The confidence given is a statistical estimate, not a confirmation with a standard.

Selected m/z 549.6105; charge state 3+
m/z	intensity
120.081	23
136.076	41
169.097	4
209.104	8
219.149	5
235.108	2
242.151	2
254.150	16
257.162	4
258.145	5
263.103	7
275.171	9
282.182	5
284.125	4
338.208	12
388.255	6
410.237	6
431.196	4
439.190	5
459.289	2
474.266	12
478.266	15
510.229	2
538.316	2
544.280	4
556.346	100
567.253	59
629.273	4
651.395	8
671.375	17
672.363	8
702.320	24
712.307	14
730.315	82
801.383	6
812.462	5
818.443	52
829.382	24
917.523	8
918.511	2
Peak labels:
y_2 +QK 275.17
y_3 +L 388.26
y_4 +A 459.29
y_5 +P 556.35
y_6 +D 671.38
y_7 +F 818.44
y_8 +V 917.52
b_2 +HA 209.10
b_4 +TE 439.19
b_5 +A 510.23
b_6 +G 567.25
b_6(2+) 284.13
b_7 +Y 730.32
b_8 +V 829.38
y_2-H2O 257.16
y_2-NH3 258.15
b_7-H2O 712.31
a_7 702.32
a_8 801.38
int PA 169.10
int FD-CO 235.11
int LQ 242.15
int FD 263.10
int PAL 282.18
int PALQ 410.24
F immonium 120.08
Y immonium 136.08
Leading candidate: HATEAGYVFDPALQK - almost certain
Modifications: none; Mass error: -0.2 ppm; Bond coverage: 11 of 14; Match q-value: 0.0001; Observed mass: 1645.810 Da; Residues the ladder does not order: H1-A2, T3-E4, Q14-K15

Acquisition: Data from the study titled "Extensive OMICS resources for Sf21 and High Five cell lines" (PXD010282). The study covers Spodoptera frugiperda and Trichoplusia ni. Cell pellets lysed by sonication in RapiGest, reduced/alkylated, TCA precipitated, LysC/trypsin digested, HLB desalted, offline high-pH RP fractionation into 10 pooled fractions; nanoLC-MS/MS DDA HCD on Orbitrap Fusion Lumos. Experimental condition: strain: High Five; material: cells; extract: tryptic peptides, high pH reversed-phase prefractionated; method: MaxQuant Andromeda peak list, HCD FTMS. enzyme=trypsin. Fragments with a clear isotope pattern were recalculated as singly charged ions.